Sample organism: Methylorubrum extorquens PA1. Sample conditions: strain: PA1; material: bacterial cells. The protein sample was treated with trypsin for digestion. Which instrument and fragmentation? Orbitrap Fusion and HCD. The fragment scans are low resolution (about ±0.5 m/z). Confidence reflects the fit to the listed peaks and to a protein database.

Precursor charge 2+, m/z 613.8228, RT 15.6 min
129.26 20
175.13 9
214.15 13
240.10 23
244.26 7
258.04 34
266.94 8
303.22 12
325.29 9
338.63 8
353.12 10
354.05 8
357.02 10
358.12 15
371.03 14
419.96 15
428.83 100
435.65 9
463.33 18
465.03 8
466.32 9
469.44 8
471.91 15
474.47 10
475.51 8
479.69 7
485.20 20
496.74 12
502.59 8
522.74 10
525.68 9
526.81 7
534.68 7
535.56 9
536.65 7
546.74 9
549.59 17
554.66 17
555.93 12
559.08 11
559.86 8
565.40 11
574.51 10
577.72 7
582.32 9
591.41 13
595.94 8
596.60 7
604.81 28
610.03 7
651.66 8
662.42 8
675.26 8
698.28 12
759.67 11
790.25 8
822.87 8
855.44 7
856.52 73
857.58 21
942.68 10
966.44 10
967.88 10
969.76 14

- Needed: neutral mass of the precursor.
  By the relation M = (m/z − 1.00728) × 2, M is 1225.631 Da.

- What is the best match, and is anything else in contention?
  EQLPPETEKR
P(correct): 99%

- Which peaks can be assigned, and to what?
  428.83: y7²⁺; 856.52: y7; 258.04: b2; 604.81: prec-H2O²⁺; 240.10: b2-H2O; 857.58: y7 iso1; 549.59: y9²⁺; 969.76: y8; 303.22: y2; 565.40: b5; 759.67: y6; 353.12: b3-H2O; 175.13: y1; 662.42: y5

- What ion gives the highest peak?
  The peak at m/z 428.83 is assigned to y7²⁺, which represents the last 7 residues (PPETEKR), charge 2+.

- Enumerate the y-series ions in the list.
  y1, y2, y5, y6, y7, y8 and y9.

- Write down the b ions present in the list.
  b2 and b5.

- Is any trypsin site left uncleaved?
  Missed cleavage count: 1; located after K9.